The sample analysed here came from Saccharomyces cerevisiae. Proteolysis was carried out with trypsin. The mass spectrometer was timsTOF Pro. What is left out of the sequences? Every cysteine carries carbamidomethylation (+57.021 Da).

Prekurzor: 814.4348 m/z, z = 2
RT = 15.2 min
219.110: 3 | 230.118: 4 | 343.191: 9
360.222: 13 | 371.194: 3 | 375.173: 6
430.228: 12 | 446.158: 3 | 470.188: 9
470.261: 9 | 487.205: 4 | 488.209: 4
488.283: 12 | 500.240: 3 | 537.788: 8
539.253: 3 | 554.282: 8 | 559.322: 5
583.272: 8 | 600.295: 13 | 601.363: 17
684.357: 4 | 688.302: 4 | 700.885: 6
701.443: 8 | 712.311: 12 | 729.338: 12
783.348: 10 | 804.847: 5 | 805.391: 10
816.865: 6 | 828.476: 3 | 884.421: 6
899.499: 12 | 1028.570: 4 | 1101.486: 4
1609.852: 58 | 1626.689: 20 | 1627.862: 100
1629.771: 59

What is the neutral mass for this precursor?
1626.855 Da, which is the difference m/z − 1.00728 multiplied by 2.

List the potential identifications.
QTEQLEAQVLQVNK - very high

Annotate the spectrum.
360.222 -> y3; 488.283 -> y4; 601.363 -> y5; 1028.570 -> y9; 600.295 -> b5; 729.338 -> b6; 470.188 -> b4-17; 583.272 -> b5-17; 712.311 -> b6-17; 783.348 -> b7-17; 1627.862 -> p; 371.194 -> int(EQL)